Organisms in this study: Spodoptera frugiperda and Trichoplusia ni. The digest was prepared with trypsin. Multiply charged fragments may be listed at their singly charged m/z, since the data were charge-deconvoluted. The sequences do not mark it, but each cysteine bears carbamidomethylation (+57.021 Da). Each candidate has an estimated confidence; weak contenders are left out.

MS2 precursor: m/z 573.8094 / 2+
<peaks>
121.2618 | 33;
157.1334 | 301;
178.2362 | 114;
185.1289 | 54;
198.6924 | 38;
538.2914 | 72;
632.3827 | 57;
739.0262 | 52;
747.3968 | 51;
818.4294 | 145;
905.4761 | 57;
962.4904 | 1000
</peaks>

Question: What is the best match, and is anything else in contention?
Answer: ALGSADSELRK - 99%

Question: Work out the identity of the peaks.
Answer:
962.49 y9
157.13 a2
818.43 y7
538.29 y10^2
905.48 y8
632.38 y5
185.13 b2
747.40 y6